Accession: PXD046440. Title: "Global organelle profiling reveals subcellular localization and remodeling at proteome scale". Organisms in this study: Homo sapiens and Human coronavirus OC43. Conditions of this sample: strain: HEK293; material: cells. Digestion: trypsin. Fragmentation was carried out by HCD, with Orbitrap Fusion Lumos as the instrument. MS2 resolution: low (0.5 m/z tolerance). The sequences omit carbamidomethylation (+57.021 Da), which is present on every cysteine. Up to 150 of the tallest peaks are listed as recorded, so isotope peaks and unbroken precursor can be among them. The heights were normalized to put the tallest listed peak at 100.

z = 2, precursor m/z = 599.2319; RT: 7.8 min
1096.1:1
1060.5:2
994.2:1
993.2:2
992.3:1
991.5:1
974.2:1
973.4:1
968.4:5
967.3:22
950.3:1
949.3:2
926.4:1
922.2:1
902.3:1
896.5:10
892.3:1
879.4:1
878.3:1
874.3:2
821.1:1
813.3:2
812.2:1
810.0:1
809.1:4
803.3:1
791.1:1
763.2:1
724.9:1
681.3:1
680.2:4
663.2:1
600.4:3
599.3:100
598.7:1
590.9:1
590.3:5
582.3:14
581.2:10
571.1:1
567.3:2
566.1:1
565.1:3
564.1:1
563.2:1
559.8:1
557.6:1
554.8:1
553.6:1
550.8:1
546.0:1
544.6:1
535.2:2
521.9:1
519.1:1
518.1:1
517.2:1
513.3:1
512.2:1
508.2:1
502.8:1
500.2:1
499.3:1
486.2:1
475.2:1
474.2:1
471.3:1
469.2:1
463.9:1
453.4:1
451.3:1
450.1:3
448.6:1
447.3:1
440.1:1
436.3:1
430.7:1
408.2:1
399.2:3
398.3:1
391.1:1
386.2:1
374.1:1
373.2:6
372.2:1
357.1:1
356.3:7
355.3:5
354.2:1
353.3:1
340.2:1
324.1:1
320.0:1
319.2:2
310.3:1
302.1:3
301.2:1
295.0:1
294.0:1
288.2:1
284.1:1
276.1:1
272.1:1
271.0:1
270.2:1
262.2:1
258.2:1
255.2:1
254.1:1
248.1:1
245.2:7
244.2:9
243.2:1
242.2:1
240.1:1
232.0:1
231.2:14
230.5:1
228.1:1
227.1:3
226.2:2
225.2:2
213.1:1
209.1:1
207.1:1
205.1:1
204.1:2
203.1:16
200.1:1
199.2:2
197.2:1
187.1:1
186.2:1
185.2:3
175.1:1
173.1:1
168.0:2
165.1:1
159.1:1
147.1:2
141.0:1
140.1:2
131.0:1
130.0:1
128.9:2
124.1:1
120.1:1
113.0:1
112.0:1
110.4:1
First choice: TEASEDDMGDK 99%
Modifications: none
Chemical formula: C45H72N12O24S
Calculated monoisotopic mass: 1196.4503 Da
Bond coverage: 9 of 10
Source protein: Receptor expression-enhancing protein 2 (REEP2, Q9BRK0)
Protein's organism: Homo sapiens
Stretches of unproven order: T1-E2
Explained peaks: [(147.1, "y1"), (203.1, "a2"), (213.1, "b2-H2O"), (231.2, "b2"), (262.2, "y2"), (284.1, "b3-H2O"), (302.1, "b3"), (319.2, "y3"), (450.1, "y4"), (451.3, "y4 isotope"), (518.1, "b5"), (565.1, "y5"), (566.1, "y5 isotope"), (590.3, "precursor-H2O++"), (663.2, "y6-NH3"), (680.2, "y6"), (681.3, "y6 isotope"), (809.1, "y7"), (810.0, "y7 isotope"), (878.3, "y8-H2O"), (879.4, "y8-H2O isotope"), (896.5, "y8"), (949.3, "y9-H2O"), (950.3, "y9-H2O isotope"), (967.3, "y9"), (968.4, "y9 isotope")]